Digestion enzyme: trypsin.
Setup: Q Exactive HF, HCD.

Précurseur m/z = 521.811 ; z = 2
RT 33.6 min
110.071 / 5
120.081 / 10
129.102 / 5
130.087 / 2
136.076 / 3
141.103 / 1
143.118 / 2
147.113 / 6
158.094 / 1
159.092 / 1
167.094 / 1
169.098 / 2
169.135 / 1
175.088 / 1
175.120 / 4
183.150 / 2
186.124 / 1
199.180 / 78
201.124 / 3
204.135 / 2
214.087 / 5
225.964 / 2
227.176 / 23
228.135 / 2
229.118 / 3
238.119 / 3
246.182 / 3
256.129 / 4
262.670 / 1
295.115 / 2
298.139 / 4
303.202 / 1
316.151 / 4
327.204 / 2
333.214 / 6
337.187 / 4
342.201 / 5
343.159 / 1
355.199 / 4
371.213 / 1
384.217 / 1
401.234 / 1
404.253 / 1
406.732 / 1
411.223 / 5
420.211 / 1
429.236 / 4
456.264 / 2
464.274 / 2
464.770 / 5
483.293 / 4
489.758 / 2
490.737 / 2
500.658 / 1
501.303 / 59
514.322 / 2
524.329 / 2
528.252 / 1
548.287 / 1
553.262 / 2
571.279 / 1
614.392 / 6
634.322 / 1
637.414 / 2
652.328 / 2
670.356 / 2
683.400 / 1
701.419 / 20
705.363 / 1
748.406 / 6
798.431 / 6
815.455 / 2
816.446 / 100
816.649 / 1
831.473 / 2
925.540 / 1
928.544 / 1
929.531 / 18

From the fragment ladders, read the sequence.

The precursor's neutral mass is 1041.607 Da, given m/z 521.811 and charge 2+.

y ladder, read from the C-terminal end, beginning with water plus a proton (19.018):
y1 147.113: +128.095 = K
y2 246.182: +99.069 = V
y3 333.214: +87.032 = S
y4 404.253: +71.039 = A
y5 501.303: +97.050 = P
y6 614.392: +113.089 = L/I
y7 701.419: +87.027 = S
y8 816.446: +115.027 = tentatively D
y9 929.531: +113.085 = L/I
Subtracting the last y ion from MH+: 113.08 = L/I

Reading the b ions from the N-terminus, with a proton (1.007) as the start:
b2 227.176: +226.169 = tentatively L/I + L/I
b3 342.201: +115.025 = tentatively D
b4 429.236: +87.035 = S

Result: LL<115.025>SLPASVK, incomplete where a mass is shown. Any L could be I.

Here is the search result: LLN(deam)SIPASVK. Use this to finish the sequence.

The gap of 115.025 is N(deam), calculated 115.027.
The peptide's calculated mass is 1041.607 Da.

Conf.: 0.99
Peak assignments:
- y1, 147.113
- y2, 246.182
- y3, 333.214
- y4, 404.253
- y5, 501.303
- y6, 614.392
- y7, 701.419
- y8, 816.446
- y9, 929.531
- b2, 227.176
- b3, 342.201
- b4, 429.236
- y1-18, 129.102
- y1-17, 130.087
- y5-18, 483.293
- y8-18, 798.431
- y9-18^2, 456.264
- b4-18, 411.223
- a2, 199.180
- internal PA-28, 141.103
- internal PA, 169.098
- internal SI, 201.124
- internal LN(deam), 229.118
- internal PAS-18, 238.119
- internal PAS, 256.129
- internal LN(deam)S-18, 298.139
- internal LN(deam)S, 316.151
- internal PASV, 355.199